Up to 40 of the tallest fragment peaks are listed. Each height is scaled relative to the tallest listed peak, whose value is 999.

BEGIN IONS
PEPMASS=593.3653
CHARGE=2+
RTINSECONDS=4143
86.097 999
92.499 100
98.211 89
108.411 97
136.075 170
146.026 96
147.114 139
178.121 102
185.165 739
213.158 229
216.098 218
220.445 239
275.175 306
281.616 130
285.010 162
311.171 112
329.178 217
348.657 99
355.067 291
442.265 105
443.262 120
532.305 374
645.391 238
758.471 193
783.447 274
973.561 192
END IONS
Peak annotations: 86.097 -> Imm-L/I, 147.114 -> y1, 185.165 -> a2, 213.158 -> b2, 216.098 -> int. TN, 311.171 -> int. LTN-H2O, 329.178 -> int. LTN, 442.265 -> int. LTNL, 532.305 -> y5, 645.391 -> y6, 758.471 -> y7, 973.561 -> y9
Hits:
1. VLTNLISNAIK (0.99)
Modified residues: none; Molecular formula: C53H96N14O16; Calculated monoisotopic mass: 1184.7129 Da; Precursor mass error: +2.7 ppm; Share of listed intensity explained: 62%; Protein's organism: Streptococcus pneumoniae; Observed mass: 1184.716 Da

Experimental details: The specimen is from Streptococcus pneumoniae TIGR4. Sample conditions: strain: TIGR4; material: purified 70S ribosome; genotype: wild type; extract: in-gel trypsin digest, three gel slices. The proteins were cleaved with trypsin. For these measurements the instrument was Q Exactive HF.